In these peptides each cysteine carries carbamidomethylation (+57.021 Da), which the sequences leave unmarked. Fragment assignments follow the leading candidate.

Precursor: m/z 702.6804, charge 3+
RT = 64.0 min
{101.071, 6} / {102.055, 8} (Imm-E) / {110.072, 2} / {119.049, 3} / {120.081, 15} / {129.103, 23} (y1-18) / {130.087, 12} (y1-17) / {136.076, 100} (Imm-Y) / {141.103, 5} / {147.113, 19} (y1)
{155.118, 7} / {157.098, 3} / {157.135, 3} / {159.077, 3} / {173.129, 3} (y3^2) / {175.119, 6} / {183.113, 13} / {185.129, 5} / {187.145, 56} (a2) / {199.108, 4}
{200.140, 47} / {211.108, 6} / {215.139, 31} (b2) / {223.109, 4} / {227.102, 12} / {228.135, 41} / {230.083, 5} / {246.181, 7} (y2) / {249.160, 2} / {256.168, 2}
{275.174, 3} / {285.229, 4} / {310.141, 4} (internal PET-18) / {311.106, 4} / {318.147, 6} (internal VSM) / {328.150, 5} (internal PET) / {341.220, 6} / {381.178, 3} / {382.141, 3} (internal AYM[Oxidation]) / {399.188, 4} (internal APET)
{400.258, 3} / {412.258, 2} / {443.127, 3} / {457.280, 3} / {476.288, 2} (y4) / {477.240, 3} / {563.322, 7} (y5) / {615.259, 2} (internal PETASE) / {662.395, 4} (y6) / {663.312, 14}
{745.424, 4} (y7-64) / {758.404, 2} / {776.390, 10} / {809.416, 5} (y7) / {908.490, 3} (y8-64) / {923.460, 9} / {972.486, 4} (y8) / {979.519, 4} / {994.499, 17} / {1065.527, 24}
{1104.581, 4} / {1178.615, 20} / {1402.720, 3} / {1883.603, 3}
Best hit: TLAPETASEYAYM[Oxidation]VSMVVK, confident, 99%
Mods: oxidation on M13
Mass error: +6.3 ppm
Matched intensity: 48%
Backbone bonds with an ion: 9 of 18
Order not shown by the fragments: T1-L2, A3-A11

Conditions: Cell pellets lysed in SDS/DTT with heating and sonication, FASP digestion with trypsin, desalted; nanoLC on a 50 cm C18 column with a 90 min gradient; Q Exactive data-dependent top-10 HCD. Conditions of this sample: material: cell pellet. Digestion protease: trypsin. Analysis was carried out on Q Exactive.